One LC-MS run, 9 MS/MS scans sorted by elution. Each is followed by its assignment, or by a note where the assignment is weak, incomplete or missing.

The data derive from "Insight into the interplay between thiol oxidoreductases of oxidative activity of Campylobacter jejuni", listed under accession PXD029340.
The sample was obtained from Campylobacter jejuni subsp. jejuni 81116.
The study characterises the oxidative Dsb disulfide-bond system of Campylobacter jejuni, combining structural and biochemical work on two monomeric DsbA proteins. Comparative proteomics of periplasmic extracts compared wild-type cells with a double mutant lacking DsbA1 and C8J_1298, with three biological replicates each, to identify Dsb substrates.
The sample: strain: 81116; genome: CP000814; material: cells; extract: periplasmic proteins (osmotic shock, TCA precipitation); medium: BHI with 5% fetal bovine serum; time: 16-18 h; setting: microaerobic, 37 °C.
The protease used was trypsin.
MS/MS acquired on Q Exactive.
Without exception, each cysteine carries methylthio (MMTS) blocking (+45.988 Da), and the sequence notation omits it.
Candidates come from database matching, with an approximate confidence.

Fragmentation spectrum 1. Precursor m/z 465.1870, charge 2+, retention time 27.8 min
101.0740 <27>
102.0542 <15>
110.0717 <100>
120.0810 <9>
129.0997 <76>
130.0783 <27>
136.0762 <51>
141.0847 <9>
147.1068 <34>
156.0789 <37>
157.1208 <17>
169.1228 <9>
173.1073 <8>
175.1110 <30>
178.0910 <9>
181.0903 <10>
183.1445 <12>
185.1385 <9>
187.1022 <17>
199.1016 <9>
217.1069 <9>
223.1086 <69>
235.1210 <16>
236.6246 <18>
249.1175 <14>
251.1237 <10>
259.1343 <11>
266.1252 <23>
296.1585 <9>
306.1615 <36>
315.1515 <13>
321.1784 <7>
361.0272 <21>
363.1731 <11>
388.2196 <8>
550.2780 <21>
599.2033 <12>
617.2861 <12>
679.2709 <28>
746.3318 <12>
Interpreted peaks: no ion series assigned
Peptide matches: not identified

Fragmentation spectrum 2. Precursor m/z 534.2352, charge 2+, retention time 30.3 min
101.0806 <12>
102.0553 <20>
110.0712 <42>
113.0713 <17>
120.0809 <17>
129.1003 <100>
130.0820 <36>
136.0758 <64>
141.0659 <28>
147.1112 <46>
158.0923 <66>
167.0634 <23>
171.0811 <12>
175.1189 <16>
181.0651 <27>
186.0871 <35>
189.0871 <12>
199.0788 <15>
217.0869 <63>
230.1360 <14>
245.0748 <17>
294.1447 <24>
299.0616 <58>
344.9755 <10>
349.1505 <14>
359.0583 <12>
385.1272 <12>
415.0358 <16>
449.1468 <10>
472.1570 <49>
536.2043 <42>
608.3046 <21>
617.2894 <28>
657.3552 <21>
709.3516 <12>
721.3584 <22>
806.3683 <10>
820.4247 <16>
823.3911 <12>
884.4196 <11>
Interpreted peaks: 147.1112 is y(1) +K; 608.3046 is y(6); 709.3516 is y(7) +T; 823.3911 is y(8) +N; 245.0748 is b(2) +DE; 129.1003 is y(1)-18; 806.3683 is y(8)-17; 102.0553 is Imm-E; 120.0809 is Imm-F
Peptide matches:
#1 DENTGFDAAK, probability 0.90
Error: -0.8 ppm
Intensity explained: 24%
Source protein: Chaperonin GroEL (groEL, A8FMS6)

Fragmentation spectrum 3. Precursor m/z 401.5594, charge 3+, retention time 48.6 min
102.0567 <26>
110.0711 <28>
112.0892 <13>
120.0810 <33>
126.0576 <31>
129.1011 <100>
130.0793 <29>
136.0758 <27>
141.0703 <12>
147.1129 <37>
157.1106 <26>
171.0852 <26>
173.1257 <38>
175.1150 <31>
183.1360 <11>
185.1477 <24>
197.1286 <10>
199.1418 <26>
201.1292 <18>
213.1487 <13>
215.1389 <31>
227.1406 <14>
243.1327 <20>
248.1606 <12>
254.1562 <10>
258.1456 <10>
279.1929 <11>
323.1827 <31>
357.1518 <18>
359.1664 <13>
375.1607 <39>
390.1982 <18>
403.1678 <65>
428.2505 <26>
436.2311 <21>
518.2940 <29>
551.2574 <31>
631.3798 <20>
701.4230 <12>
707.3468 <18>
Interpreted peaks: 147.1129 is y(1) +K; 390.1982 is y(3) +NE; 518.2940 is y(4) +K; 631.3798 is y(5) +I; 129.1011 is y(1)-18; 258.1456 is y(2)-18; 428.2505 is y(7)-18^2; 102.0567 is a(1)
Peptide matches:
#1 ESLELIKNEK, probability 0.80

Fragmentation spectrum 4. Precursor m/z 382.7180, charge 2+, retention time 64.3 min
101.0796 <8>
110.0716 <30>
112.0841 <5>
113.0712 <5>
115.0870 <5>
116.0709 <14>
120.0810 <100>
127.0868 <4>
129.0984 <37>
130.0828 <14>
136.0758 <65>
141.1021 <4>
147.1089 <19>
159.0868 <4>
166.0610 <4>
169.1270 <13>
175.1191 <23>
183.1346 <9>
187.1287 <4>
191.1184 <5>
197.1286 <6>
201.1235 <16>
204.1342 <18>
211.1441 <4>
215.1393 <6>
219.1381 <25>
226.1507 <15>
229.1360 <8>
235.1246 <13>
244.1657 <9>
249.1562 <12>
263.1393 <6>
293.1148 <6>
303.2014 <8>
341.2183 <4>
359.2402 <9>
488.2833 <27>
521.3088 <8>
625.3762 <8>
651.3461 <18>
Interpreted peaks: 204.1342 is y(2) +GK; 651.3461 is y(6); 120.0810 is Imm-F
Peptide matches:
#1 LVSFNGK, probability 0.40

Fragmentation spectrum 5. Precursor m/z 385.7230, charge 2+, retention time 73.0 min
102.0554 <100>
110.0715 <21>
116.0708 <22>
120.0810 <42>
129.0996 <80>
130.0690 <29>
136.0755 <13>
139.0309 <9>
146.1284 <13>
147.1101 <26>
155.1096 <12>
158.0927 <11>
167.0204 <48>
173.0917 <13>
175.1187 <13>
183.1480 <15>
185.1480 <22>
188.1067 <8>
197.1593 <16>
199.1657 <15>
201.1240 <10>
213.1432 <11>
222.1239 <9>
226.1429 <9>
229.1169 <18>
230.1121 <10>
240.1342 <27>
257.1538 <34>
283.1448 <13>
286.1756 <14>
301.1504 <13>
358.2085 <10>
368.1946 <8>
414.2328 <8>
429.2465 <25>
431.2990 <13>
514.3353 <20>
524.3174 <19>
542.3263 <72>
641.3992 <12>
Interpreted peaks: 147.1101 is y(1) +K; 358.2085 is y(3) +PN; 429.2465 is y(4) +A; 542.3263 is y(5) +I; 229.1169 is b(2) +DI; 201.1240 is a(2)
Peptide matches:
#1 DIIAPNK, probability 0.70

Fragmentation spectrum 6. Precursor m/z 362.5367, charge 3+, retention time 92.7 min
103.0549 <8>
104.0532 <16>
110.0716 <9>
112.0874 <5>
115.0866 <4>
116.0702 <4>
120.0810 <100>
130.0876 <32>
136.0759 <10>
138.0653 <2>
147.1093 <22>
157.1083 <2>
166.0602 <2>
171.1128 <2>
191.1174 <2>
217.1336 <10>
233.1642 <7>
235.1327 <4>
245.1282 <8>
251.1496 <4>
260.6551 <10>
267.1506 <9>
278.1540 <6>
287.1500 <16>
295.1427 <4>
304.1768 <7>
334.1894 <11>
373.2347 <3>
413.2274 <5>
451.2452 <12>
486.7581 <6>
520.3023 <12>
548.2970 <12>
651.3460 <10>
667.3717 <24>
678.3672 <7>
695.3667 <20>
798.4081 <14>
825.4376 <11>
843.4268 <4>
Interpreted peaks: 278.1540 is y(2) +MK; 678.3672 is y(5) +RPF; 825.4376 is y(6) +F; 413.2274 is y(6)^2; 486.7581 is y(7)^2 +F; 130.0876 is y(1)-17; 233.1642 is a(2); 217.1336 is int PF-28; 245.1282 is int PF; 267.1506 is int FF-28; 295.1427 is int FF; 304.1768 is int FR; 451.2452 is int FFR; 548.2970 is int FFRP; 104.0532 is Imm-M; 112.0874 is Imm-R-17; 120.0810 is Imm-F
Peptide matches:
#1 IFFRPFMK, probability 0.80

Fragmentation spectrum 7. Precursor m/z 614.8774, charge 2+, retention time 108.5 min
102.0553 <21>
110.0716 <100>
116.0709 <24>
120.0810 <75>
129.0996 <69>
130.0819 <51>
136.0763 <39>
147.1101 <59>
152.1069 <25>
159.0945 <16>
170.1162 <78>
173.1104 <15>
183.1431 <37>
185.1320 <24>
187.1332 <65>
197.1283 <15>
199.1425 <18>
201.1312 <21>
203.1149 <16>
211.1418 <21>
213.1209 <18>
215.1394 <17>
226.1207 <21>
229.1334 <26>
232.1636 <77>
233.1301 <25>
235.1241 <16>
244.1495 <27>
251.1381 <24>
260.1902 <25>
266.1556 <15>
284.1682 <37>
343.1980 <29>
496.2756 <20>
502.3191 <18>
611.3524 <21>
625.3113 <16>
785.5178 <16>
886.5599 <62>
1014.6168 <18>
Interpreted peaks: 147.1101 is y(1) +K; 785.5178 is y(7); 886.5599 is y(8) +T; 343.1980 is b(3) +KVD; 211.1418 is b(2)-17
Peptide matches:
#1 KVDTALIDIIK, probability 0.50

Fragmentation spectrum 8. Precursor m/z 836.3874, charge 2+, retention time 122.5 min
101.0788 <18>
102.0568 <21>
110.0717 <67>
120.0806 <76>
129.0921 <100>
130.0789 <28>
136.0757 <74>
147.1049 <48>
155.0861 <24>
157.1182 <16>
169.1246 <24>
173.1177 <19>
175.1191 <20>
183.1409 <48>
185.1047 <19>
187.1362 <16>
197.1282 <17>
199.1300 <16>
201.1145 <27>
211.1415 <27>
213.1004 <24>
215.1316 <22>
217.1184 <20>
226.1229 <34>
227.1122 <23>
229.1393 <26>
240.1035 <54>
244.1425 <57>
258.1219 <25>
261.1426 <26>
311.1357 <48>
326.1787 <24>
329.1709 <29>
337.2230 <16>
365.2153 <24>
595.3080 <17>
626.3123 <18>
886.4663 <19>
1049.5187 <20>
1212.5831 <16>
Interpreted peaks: 626.3123 is y(6); 886.4663 is y(8) +FL; 1049.5187 is y(9) +Y; 1212.5831 is y(10) +Y; 311.1357 is b(3)-18; 102.0568 is a(1); 120.0806 is Imm-F; 136.0757 is Imm-Y
Peptide matches:
#1 EQAMYYFLSGYTAK, probability 0.70

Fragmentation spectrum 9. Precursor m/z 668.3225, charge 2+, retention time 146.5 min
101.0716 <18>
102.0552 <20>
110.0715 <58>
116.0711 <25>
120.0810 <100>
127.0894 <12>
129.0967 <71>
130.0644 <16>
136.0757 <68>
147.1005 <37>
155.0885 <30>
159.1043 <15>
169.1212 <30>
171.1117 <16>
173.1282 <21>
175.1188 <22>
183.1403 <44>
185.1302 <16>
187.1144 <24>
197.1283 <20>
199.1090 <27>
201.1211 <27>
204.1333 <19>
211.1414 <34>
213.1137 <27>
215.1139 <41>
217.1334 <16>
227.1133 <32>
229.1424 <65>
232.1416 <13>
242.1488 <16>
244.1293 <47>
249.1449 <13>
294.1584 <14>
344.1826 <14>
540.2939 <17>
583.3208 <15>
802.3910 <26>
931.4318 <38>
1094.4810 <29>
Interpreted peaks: 175.1188 is y(1) +R; 540.2939 is y(4) +AFF; 802.3910 is y(6) +FD; 931.4318 is y(7) +E; 1094.4810 is y(8) +Y; 242.1488 is b(3) +GAL; 101.0716 is a(2); 102.0552 is Imm-E; 120.0810 is Imm-F; 136.0757 is Imm-Y
Peptide matches:
#1 GALYEFDAFFR, probability 0.80